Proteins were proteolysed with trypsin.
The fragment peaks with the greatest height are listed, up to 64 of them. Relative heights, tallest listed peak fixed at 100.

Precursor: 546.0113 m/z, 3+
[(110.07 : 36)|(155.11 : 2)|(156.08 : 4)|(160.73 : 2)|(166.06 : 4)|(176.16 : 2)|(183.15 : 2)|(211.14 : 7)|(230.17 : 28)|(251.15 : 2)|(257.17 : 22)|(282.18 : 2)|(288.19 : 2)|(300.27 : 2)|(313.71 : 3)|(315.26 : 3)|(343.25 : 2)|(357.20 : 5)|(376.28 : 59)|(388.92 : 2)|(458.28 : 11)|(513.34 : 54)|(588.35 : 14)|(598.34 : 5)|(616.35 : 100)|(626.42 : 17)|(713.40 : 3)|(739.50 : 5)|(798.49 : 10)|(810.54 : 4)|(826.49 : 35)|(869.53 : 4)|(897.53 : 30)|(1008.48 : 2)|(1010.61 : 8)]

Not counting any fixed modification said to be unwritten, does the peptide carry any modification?
Yes, report a TMT 6/10/11-plex tag on the N-terminus and a TMT 6/10/11-plex tag on K11.

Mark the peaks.
616.35 = b4; 376.28 = y1; 513.34 = y2; 110.07 = imm H; 826.49 = b6; 897.53 = b7; 230.17 = tag ion; 257.17 = y2(2+); 626.42 = y3; 458.28 = b2; 798.49 = a6; 1010.61 = b8; 211.14 = internal PL; 739.50 = y4; 598.34 = b4-18; 810.54 = y5; 869.53 = a7; 313.71 = y3(2+); 315.26 = a1; 713.40 = b5; 343.25 = b1; 282.18 = internal APL; 183.15 = internal PL-28; 251.15 = internal LH

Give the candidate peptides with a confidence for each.
[TMT6plex]-IDSAPLALLHK[TMT6plex], probability 0.99

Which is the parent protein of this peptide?
Serine/threonine-protein kinase Chk1 (CHEK1, O14757), residues 234 to 244.